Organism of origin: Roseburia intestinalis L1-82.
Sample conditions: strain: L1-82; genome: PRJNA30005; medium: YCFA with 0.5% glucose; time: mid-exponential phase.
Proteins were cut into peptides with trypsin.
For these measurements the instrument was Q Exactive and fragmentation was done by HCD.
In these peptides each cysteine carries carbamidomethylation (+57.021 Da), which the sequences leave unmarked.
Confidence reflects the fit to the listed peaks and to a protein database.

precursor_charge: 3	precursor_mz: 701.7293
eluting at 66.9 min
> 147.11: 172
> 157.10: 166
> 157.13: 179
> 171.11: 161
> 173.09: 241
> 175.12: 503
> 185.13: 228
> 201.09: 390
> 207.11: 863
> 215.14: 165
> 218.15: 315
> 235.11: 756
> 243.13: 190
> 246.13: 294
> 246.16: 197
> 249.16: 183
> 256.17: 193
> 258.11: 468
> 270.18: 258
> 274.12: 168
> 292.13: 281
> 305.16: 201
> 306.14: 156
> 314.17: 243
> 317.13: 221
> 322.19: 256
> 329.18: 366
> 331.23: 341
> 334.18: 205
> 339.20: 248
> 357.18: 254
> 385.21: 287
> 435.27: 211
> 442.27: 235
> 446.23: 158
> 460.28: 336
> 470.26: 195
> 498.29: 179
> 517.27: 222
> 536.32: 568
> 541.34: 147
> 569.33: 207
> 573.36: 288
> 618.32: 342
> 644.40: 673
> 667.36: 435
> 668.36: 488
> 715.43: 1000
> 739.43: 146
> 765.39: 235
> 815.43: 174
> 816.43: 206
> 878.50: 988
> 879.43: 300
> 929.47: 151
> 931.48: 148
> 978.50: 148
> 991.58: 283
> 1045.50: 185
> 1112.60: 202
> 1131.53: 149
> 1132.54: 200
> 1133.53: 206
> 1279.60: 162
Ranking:
1. AEGVLVGISSGAALYAAIELAK, confident
Elemental formula: C95H159N23O30
Precursor mass error: +1.8 ppm
Intensity explained: 45%
Backbone bonds with an ion: 15 of 21
Protein match: cysteine synthase (cysK, C7GAZ8)
Organism: Roseburia intestinalis
Assignments: y7 (715.43), y8 (878.50), y6 (644.40), b3 (258.11), b2 (201.09), a4 (329.18), y3 (331.23), y4 (460.28), y2 (218.15), y5 (573.36), internal AAIE (385.21), y9 (991.58), internal GVL (270.18), b4 (357.18), internal AIE (314.17), a2 (173.09), y4-H2O (442.27), b6 (569.33), b13 (1112.60), b5 (470.26), internal AAL (256.17), y1 (147.11), internal YAA (306.14), a6 (541.34), b8 (739.43)